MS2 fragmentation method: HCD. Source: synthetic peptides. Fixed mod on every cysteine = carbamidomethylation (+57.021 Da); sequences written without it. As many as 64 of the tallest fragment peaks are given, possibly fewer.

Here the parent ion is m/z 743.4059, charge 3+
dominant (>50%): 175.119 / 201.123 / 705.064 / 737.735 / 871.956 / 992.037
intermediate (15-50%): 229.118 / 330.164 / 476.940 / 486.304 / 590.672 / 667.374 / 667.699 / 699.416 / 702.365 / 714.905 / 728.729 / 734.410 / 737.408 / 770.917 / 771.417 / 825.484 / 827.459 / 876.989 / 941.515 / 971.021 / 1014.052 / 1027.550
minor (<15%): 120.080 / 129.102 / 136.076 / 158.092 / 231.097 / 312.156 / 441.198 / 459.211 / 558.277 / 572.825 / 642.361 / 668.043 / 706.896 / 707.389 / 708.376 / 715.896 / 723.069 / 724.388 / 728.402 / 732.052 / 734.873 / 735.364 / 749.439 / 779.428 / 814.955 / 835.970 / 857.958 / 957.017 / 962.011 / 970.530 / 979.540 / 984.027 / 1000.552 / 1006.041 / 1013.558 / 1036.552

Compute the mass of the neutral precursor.
Applying (m/z − 1.00728) × 3 yields 2227.196 Da.

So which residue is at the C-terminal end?
That is arginine (R).

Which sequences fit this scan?
1. DITEVLEQRYRPLEPTLR (99%)

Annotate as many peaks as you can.
705.06: y17+++
737.74: p-NH3+++
201.12: a2
871.96: b14++
175.12: y1
992.04: y16-NH3++
486.30: y4
737.41: p-H2O+++
702.37: b11++
827.46: y13-NH3++
825.48: y7
1027.55: b17++
714.91: y11++
876.99: y14-NH3++
771.42: y12-NH3++ isotope
229.12: b2
941.52: y15-NH3++
770.92: y12-NH3++
330.16: b3
1000.55: y16++
441.20: b4-H2O
572.83: y9++
459.21: b4
962.01: b16-H2O++
231.10: int. TE
312.16: b3-H2O
835.97: y13++
558.28: b5
158.09: y1-NH3
136.08: imm(Y)
779.43: y12++
642.36: y10-NH3++